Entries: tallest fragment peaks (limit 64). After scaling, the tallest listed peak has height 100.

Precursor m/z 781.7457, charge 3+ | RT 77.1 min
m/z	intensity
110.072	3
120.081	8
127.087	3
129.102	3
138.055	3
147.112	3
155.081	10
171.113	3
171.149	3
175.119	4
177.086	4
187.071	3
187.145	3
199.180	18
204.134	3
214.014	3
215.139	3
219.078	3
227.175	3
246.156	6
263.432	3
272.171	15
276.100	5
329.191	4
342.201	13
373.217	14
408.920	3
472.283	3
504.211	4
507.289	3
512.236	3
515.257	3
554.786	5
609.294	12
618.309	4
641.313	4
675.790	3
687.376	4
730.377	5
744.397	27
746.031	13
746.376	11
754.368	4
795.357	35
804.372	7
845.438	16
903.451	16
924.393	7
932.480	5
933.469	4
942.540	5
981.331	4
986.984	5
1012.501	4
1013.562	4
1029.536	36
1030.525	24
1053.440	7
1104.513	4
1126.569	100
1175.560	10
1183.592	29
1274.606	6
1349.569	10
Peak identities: {"y1": 175.119, "y2": 272.171, "y3": 373.217, "y4": 472.283, "y6": 687.376, "y7": 744.397, "y8": 845.438, "y9": 932.480, "y10": 1029.536, "y11": 1126.569, "y12": 1183.592, "b2": 227.175, "b3": 342.201, "b6": 730.377, "b8": 942.540, "b9": 1013.562, "y10-NH3": 1012.501, "y11-H2O++": 554.786, "a2": 199.180, "internal-GP-CO": 127.087, "internal-GP": 155.081, "internal-VA": 171.113, "internal-AM[+15.9949]": 219.078, "internal-QM[+15.9949]": 276.100, "internal-DLQM[+15.9949]": 504.211}
Possible sequences:
1. LIDLQM[+15.9949]IVAM[+15.9949]GPPSTGNTVTPR: 90%
Elemental formula: C100H171N27O33S2; Mass error: +7.6 ppm; Bonds covered: 16 of 21; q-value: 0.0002; Protein's organism: Drosophila melanogaster; Observed mass: 2342.215 Da; Residues the ladder does not order: L4-M6, I7-V8, N17-T18
Probably co-isolated: AFVHWYVGEGM[+15.9949]EEGEFSEAR (3+), giving y2 246.156, y5 609.294, b5 641.313, y7 795.357, b7 903.451, y9 1053.440

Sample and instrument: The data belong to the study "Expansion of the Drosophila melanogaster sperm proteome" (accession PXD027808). Sample source (organism): Drosophila melanogaster. Experimental condition: strain: w1118; material: sperm from seminal vesicles; time: 7 days old; medium: cornmeal medium. Digestion enzyme: trypsin. The peptides were measured on Q Exactive.